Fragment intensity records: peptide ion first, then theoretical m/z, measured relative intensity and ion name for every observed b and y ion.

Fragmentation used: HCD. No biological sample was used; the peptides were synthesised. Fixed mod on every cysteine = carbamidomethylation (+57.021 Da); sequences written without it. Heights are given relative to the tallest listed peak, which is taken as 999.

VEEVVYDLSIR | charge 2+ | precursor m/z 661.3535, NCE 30
175.1190 75 y1+
229.1183 765 b2+
288.2030 43 y2+
358.1609 704 b3+
375.2350 101 y3+
383.7083 11 y6++
457.2293 288 b4+
488.3191 266 y4+
556.2977 46 b5+
603.3461 272 y5+
766.4094 987 y6+
865.4778 999 y7+
964.5462 423 y8+
1093.5887 614 y9+
1222.6313 71 y10+

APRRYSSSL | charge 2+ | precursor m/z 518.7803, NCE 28
132.1019 332 y1+
219.1339 860 y2+
241.1533 226 b4++
306.1660 178 y3+
322.6850 208 b5++
325.1983 133 b3+
366.2010 219 b6++
409.7170 445 b7++
434.7354 331 y7++
453.2330 999 b8++
481.2994 195 b4+
483.2618 403 y8++
712.3624 224 y6+

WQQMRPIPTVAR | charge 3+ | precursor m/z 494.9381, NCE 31
175.1190 179 y1+
272.1661 128 y5++
315.1452 84 b2+
345.2245 40 y3+
414.2027 18 b6++
443.2037 17 b3+
446.2722 86 y4+
455.2851 93 y8++
520.8053 166 y9++
543.3250 549 y5+
584.8346 999 y10++
648.8639 834 y11++
730.3453 22 b5+
753.4617 231 y7+

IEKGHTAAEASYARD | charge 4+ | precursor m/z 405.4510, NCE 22
134.0448 169 y1+
243.1339 119 b2+
262.6268 206 y4++
290.1459 117 y2+
306.1428 77 y5++
361.1830 999 y3+
469.2405 642 b9++
504.7591 639 b10++
524.2463 768 y4+
548.2751 290 b11++
611.2784 188 y5+

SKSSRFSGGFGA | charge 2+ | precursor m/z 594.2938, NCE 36
147.0764 414 y2+
216.1343 208 b2+
294.1448 70 y3+
447.7250 71 b9++
521.2593 82 b10++
546.2994 50 b5+
550.7778 75 y11++
780.3999 60 b7+
798.3893 156 y8+
837.4213 81 b8+
885.4213 120 y9+
894.4428 615 b9+
972.4534 999 y10+
1041.5112 196 b10+
1098.5327 70 b11+

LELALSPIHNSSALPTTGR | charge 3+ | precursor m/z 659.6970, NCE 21
175.1190 113 y1+
232.1404 26 y2+
243.1339 711 b2+
266.1479 179 y5++
322.6899 49 y6++
356.2180 260 b3+
427.2551 245 b4+
434.2358 22 y4+
502.2620 26 y10++
531.2885 838 y5+
540.3392 123 b5+
570.7914 50 y11++
588.3246 32 b11++
627.3712 58 b6+
631.8406 72 b12++
644.3726 82 y6+
667.3591 257 b13++
675.8599 338 y13++
715.4097 85 y7+
719.3759 687 y14++
723.9012 178 b14++
775.9179 633 y15++
802.4418 55 y8+
811.4365 680 y16++
867.9785 999 y17++
932.4998 79 y18++
1333.7111 71 b13+
1446.7952 44 b14+